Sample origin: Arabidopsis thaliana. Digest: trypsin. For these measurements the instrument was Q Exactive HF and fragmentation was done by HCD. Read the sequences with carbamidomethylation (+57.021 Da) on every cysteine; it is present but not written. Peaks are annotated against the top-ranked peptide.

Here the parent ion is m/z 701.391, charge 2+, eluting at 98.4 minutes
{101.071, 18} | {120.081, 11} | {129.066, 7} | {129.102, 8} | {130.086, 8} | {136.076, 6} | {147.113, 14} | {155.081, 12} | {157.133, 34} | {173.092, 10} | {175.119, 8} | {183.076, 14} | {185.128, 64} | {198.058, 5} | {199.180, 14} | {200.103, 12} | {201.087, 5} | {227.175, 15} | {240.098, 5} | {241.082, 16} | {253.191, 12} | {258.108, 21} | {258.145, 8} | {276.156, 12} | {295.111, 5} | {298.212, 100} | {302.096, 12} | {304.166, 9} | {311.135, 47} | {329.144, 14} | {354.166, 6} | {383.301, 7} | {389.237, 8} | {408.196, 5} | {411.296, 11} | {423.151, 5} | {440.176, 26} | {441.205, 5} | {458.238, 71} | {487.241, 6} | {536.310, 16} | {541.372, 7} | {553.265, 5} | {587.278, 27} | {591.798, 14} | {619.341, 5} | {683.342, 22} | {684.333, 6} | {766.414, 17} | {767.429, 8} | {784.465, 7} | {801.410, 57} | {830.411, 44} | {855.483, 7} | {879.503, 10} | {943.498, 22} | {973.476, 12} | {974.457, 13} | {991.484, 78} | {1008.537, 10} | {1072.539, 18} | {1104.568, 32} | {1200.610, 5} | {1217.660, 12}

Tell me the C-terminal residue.
That is arginine (R).

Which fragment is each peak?
298.212: b3
991.484: y8
458.238: y4
185.128: b2
801.410: y7
157.133: a2
1104.568: y9
587.278: y5
683.342: y6-NH3
227.175: IL internal
199.180: IL-CO internal
974.457: y8-NH3
155.081: PG internal
973.476: y8-H2O
1217.660: y10
411.296: b4
304.166: LW[Trp->Kynurenin] internal
175.119: y1
383.301: a4
487.241: y8-H2O²⁺
441.205: y4-NH3

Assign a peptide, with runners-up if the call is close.
1. AILLW[Trp->Kynurenin]TLEPGER | 90%

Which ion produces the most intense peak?
What appears at m/z 298.212 is b3, namely the first 3 residues (AIL), charge 1+.

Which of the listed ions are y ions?
y1, y4, y5, y7, y8, y9 and y10.

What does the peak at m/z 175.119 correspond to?
The signal at m/z 175.119 is annotated y1: the last residue (R), charge 1+.